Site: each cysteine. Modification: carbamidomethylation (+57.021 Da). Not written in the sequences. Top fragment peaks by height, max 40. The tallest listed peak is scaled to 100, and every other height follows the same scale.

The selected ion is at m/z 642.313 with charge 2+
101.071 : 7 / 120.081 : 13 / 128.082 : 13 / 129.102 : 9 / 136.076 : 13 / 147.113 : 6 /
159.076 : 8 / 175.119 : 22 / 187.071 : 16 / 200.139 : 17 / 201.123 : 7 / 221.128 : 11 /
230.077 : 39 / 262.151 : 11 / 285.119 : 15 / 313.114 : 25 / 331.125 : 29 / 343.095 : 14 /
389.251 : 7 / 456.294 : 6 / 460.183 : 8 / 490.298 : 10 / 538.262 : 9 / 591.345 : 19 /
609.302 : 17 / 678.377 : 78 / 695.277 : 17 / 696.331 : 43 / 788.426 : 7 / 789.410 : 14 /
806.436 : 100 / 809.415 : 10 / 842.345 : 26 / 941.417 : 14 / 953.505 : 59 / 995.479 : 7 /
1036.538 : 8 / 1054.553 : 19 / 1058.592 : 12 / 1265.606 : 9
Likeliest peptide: DNTFQSTTTLR
Assignment confidence: 99%
Modified residues: none
Molecular formula: C53H86N16O21
Calculated mass: 1282.6153 Da
Explained intensity: 60%
Bonds covered: 8 of 10
Observed mass: 1282.611 Da
Matched peaks: 175.12 (y(1)), 389.25 (y(3)), 490.30 (y(4)), 591.35 (y(5)), 678.38 (y(6)), 806.44 (y(7)), 953.51 (y(8)), 1054.55 (y(9)), 230.08 (b(2)), 331.13 (b(3)), 788.43 (y(7)-H2O), 789.41 (y(7)-NH3), 1036.54 (y(9)-H2O), 313.11 (b(3)-H2O), 460.18 (b(4)-H2O), 101.07 (imm(Q)), 120.08 (imm(F))

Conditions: Sample: Nicotiana benthamiana. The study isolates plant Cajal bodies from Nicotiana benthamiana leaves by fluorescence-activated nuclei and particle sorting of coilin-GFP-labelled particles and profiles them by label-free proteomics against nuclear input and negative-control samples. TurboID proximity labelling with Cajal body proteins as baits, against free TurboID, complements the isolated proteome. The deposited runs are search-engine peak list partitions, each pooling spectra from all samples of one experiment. The sample: material: leaf nuclear fractions and isolated Cajal bodies; extract: fluorescence-activated sorted nuclei and particles, crosslink reversed; method: label-free, Orbitrap Exploris 480, top20 HCD; pooled peak list. Protease used: trypsin. Where isotope peaks gave a fragment's charge, it was converted to its singly charged m/z.